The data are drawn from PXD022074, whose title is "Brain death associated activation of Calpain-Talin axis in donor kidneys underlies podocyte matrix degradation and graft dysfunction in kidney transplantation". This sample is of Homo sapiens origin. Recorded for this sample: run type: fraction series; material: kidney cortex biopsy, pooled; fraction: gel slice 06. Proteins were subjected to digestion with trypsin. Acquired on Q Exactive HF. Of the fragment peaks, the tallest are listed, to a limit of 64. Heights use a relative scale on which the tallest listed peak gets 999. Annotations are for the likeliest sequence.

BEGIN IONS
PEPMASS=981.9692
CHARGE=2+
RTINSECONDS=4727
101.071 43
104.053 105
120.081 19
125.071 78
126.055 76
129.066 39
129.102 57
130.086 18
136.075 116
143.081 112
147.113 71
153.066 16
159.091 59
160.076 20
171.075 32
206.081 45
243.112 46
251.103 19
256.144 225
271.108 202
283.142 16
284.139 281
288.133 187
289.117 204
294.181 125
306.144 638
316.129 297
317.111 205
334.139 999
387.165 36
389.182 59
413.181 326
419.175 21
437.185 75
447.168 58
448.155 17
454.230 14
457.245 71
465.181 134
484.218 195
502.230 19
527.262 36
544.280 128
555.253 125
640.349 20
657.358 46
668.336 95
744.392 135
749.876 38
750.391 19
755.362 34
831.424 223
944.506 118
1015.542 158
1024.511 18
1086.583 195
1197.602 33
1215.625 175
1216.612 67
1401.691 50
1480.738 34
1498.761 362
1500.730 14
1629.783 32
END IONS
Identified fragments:
101.071,Imm-Q
104.053,Imm-M
120.081,Imm-F
129.102,y1-18
130.086,y1-17
136.075,Imm-Y
143.081,a1
147.113,y1
159.091,Imm-W
171.075,b1
251.103,int SY
256.144,int PW-28
284.139,int PW
294.181,y2
306.144,a2
316.129,b2-18
317.111,b2-17
334.139,b2
387.165,int WEA
413.181,int PWE
437.185,a3
447.168,b3-18
448.155,b3-17
457.245,y3
465.181,b3
484.218,int PWEA
544.280,y4
555.253,int PWEAA
657.358,y5
668.336,int PWEAAL
744.392,y6
749.876,y13(2+)
831.424,y7
944.506,y8
1015.542,y9
1086.583,y10
1197.602,y11-18
1215.625,y11
1401.691,y12
1480.738,y13-18
1498.761,y13
1629.783,y14
Likeliest peptide: (+42.01)-QYMPWEAALSSLSYFK
How sure: 75%